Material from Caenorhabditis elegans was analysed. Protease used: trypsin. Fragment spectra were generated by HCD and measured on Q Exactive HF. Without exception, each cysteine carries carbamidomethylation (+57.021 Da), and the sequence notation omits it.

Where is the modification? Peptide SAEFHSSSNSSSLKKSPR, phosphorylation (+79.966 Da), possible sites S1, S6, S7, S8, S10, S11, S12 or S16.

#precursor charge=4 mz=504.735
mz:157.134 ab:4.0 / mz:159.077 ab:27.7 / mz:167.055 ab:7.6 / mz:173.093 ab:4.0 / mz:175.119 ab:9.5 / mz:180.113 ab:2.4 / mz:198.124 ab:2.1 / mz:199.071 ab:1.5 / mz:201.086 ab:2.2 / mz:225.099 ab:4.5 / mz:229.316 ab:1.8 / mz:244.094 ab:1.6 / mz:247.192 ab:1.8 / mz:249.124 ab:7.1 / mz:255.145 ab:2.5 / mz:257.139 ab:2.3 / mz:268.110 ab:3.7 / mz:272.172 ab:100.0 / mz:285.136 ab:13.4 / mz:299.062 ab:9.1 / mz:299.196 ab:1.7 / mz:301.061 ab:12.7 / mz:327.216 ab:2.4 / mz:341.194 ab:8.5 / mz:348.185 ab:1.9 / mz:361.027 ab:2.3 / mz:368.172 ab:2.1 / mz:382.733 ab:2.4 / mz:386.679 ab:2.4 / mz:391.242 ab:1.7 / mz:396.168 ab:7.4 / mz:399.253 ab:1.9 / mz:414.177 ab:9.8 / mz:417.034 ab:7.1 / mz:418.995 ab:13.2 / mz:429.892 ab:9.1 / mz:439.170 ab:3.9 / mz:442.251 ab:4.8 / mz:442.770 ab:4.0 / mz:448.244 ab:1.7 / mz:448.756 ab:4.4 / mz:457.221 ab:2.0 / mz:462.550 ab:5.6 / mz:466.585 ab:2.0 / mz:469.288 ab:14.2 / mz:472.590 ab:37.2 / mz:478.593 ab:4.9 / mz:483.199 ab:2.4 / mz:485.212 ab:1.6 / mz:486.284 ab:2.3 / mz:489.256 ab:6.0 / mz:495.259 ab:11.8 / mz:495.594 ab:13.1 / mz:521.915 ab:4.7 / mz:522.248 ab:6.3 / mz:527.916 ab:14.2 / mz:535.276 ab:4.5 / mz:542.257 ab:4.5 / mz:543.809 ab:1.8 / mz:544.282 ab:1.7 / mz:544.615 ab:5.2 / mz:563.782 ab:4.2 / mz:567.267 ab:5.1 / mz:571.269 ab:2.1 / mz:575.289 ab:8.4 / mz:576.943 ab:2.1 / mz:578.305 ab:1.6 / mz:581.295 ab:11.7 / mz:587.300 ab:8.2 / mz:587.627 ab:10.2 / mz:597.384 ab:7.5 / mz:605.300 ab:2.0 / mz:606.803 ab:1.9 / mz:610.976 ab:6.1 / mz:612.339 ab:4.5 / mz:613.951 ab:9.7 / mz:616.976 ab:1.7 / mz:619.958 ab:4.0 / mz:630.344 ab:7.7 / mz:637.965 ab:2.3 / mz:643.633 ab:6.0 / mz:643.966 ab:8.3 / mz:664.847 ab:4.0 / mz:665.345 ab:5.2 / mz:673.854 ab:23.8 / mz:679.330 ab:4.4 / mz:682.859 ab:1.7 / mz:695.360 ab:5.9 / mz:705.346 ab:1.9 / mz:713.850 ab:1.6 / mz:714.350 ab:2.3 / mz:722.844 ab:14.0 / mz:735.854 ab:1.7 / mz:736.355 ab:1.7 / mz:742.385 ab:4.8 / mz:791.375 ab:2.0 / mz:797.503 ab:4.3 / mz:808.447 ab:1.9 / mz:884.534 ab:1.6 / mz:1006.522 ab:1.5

So it is S16: SAEFHSSSNSSSLKKS(ph)PR. The modification must be on S16, not on S12, to fit y3 at 439.170, y4 at 567.267 and y5 at 695.360. Putting the modification on S16 matches y3 at 439.170, y4 at 567.267 and y5 at 695.360; putting it on S11 does not. Evidence: y3 at 439.170, y4 at 567.267 and y5 at 695.360. Fits S16. Does not fit S10.

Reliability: confident
Assignments: 272.172 is y2; 159.077 is b2; 673.854 is y13-H3PO4++; 469.288 is y4-H3PO4; 527.916 is y14+++; 722.844 is y13++; 285.136 is internal FH; 414.177 is internal EFH; 175.119 is y1; 341.194 is y3-H3PO4; 643.966 is y17+++ isotope; 630.344 is y12-H3PO4++; 597.384 is y5-H3PO4; 396.168 is internal EFH-H2O; 643.633 is y17+++; 695.360 is y5; 567.267 is y4; 742.385 is y14-H3PO4++; 535.276 is y9++; 225.099 is internal HS; 679.330 is y12++; 797.503 is y7-H3PO4; 173.093 is internal AE-CO; 619.958 is y16+++; 442.770 is y8-H3PO4++; 439.170 is y3; 255.145 is y2-NH3; 257.139 is internal FH-CO; 486.284 is y9-H3PO4++; 201.086 is internal AE; 576.943 is y15+++; 791.375 is y14++; 348.185 is y5++; 399.253 is y7-H3PO4++; 808.447 is y6; 299.196 is y5-H3PO4++; 448.244 is y7++; 884.534 is y8-H3PO4